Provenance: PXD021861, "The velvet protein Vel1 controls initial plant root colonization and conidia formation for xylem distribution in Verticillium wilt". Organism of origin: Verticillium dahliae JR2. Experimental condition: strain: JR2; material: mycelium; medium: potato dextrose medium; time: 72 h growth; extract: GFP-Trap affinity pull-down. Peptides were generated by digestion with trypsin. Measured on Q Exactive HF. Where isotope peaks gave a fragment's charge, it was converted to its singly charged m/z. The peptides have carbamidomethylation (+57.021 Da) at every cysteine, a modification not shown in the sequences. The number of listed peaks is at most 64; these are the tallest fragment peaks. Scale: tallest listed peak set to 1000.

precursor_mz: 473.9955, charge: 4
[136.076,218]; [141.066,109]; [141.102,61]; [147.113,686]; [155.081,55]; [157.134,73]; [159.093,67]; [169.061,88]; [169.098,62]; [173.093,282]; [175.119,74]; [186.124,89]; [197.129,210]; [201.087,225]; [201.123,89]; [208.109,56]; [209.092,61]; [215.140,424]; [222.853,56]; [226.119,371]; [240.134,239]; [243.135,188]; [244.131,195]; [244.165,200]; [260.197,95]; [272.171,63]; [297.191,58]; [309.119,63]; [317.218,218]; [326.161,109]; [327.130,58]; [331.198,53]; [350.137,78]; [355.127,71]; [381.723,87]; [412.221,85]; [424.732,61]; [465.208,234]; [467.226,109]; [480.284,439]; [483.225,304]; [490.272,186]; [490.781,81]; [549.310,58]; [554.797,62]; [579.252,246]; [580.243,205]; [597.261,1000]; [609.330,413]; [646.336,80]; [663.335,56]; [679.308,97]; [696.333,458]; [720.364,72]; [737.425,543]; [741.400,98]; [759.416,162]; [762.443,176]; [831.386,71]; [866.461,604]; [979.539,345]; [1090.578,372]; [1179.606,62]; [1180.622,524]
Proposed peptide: EGADKNVAELEKEYGIK (0.99)
Calculated mass: 1891.9527 Da
Bonds covered: 10 of 16
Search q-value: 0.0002
Source protein: L-xylulose reductase (BJF96_g3324, A0A2J8C9H0)
Position in protein: 56-72
Explained peaks:
597.261	b6-H2O
147.113	y1
866.461	y7
737.425	y6
696.333	b7-H2O
480.284	y4
215.140	EL-CO internal
609.330	y5
1090.578	y9-H2O
979.539	y8
483.225	b5-H2O
173.093	AE-CO internal
201.087	AE internal
136.076	immonium Y
317.218	y3
244.131	DK internal
243.135	EL internal
490.272	y8++
260.197	y2
169.061	b2-H2O
350.137	EYG internal
355.127	b4-H2O
554.797	y9++
1179.606	y10
424.732	y7-H2O++